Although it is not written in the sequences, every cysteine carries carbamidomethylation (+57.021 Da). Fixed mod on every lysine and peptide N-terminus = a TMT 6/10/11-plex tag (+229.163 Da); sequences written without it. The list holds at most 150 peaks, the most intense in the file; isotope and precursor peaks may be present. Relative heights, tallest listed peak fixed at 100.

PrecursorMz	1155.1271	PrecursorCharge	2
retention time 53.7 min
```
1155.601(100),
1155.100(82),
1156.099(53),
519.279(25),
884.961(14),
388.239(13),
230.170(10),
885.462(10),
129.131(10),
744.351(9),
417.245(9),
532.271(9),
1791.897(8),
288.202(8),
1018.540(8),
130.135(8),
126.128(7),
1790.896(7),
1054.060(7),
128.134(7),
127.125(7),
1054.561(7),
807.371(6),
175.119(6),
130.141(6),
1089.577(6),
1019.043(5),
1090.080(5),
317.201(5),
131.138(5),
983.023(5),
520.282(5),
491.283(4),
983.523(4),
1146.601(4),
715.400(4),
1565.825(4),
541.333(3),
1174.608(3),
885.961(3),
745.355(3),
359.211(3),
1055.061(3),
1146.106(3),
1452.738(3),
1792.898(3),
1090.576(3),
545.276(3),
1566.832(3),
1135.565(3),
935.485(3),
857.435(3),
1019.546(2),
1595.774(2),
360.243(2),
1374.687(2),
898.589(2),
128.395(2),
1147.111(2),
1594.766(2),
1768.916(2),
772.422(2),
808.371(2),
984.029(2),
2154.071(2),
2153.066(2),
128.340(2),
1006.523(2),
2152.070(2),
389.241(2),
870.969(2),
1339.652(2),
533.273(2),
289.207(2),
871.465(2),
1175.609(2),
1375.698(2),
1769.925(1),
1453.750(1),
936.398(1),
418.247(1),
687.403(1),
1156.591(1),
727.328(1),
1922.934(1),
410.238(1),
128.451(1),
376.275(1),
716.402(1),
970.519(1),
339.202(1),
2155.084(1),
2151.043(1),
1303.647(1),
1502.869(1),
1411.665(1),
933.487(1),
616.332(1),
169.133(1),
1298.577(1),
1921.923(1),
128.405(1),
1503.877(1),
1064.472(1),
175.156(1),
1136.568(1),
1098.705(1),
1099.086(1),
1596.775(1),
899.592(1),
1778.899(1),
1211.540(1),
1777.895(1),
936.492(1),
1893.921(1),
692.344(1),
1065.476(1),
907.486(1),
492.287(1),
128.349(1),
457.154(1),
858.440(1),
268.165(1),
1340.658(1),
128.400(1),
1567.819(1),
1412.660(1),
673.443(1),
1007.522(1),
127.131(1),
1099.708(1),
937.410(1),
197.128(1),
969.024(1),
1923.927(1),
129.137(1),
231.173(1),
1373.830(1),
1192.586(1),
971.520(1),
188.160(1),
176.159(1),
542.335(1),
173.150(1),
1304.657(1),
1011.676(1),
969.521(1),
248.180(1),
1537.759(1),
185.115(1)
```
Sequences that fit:
1. EGEFDEQFSLKPVAAAL	99%
Elemental formula: C100[13C]8H167N21[15N]2O32
Mass error: +1.7 ppm
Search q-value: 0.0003
Protein match: Phosphoglycerate kinase (pgk, A0A6P1ZLI5)
Protein positions: 65-81
Protein's organism: Oceanidesulfovibrio marinus
Specificity: one end was not made by the enzyme
Order not fixed by the main ion series: G2-E3
Explained peaks: reporter at 126.128, reporter at 127.125, reporter at 127.131, reporter at 128.134, reporter at 129.131, reporter at 129.137, reporter at 130.135, reporter at 130.141, reporter at 131.138, whole tag at 230.170, whole tag M+1 at 231.173, int. PVA at 268.165, int. PVAA at 339.202, b1+ at 359.211, a2+ at 388.239, a2+ M+1 at 389.241, int. PVAAA at 410.238, y6+ at 541.333, y6+ M+1 at 542.335, b3+ at 545.276, b4+ at 692.344, b5+ at 807.371, b5+ M+1 at 808.371, b11++ at 884.961, b11++ M+1 at 885.462, b11++ M+2 at 885.961, y7+ at 898.589, y7+ M+1 at 899.592, b12++ at 933.487, b13++ at 983.023, b13++ M+1 at 983.523, b13++ M+2 at 984.029, y8+ at 1011.676, b14++ at 1018.540, b14++ M+1 at 1019.043, b14++ M+2 at 1019.546, b15++ at 1054.060, b15++ M+1 at 1054.561, b15++ M+2 at 1055.061, b7+ at 1064.472, b7+ M+1 at 1065.476, b16++ at 1089.577, b16++ M+1 at 1090.080, b16++ M+2 at 1090.576, y9+ at 1098.705, y9+ M+1 at 1099.708, parent-H2O++ at 1146.106, parent-H2O++ M+1 at 1146.601, parent-H2O++ M+2 at 1147.111, b8+ at 1211.540, b9+ at 1298.577, y11+ at 1373.830, b10+ at 1411.665, b10+ M+1 at 1412.660, y12+ at 1502.869, y12+ M+1 at 1503.877, b11+ at 1768.916, b11+ M+1 at 1769.925

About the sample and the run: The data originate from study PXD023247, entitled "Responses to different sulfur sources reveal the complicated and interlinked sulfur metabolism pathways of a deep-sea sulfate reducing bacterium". The sample was obtained from Oceanidesulfovibrio marinus. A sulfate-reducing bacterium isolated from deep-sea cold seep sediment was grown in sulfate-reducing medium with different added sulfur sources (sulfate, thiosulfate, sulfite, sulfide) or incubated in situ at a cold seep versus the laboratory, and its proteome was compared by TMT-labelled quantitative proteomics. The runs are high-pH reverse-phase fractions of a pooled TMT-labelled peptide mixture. Sample conditions: run type: fraction series; strain: CS1; material: cells. Cleaved with trypsin. Instrument used: Q Exactive Plus. Fragmentation used: HCD.